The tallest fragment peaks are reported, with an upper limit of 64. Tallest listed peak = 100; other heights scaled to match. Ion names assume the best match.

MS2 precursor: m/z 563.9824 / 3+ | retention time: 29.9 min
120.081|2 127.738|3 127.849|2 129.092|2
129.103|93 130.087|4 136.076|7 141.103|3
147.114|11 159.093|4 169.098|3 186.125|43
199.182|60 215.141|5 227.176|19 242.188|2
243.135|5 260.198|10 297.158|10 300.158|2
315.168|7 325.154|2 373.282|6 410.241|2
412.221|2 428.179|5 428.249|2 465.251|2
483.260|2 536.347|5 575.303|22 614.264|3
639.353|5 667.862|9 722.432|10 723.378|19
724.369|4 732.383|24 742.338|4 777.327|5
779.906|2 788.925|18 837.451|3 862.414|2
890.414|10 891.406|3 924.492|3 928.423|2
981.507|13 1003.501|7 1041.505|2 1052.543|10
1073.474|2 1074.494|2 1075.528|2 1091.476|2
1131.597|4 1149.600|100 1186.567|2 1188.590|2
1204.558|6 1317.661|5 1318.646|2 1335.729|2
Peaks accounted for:
129.10,y1-H2O
130.09,y1-NH3
136.08,Imm-Y
141.10,int. PA-CO
147.11,y1
159.09,Imm-W
169.10,int. PA
186.13,int. GK
199.18,a2
215.14,int. LE-CO
227.18,b2
242.19,y2-H2O
243.14,int. LE
260.20,y2
297.16,int. EGK-H2O
300.16,int. LEG
315.17,int. EGK
373.28,y3
412.22,int. EGKP
428.18,int. PAGSD
536.35,y4
575.30,y10++
614.26,int. PAGSDW
639.35,y11++
667.86,y12++
722.43,y5
723.38,y13-H2O++
732.38,y13++
788.93,y14++
837.45,y6
924.49,y7
981.51,y8
1052.54,y9
1131.60,y10-H2O
1149.60,y10
1317.66,b12
Peptide: ILEGKPAGSDWYLLK
How sure: confident
Modified residues: none; Theoretical neutral mass: 1688.9138 Da; Source protein: Aldehyde:ferredoxin oxidoreductase (SAMN02745219_01163, A0A1M6EA57); Observed mass: 1688.925 Da; Specificity: one end was not made by the enzyme; Residues the ladder does not order: none

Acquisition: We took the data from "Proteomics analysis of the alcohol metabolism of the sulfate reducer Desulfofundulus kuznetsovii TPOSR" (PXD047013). The sample under study is from Desulfofundulus sp. TPOSR. Sample conditions: strain: TPOSR (DSM 110707); genome: GCF_011393055.1; material: cells; treatment: methanol (20 mM) as electron donor; time: mid-exponential phase. The proteins had been digested by trypsin. Fragmentation was carried out by HCD, with Orbitrap Exploris 480 as the instrument.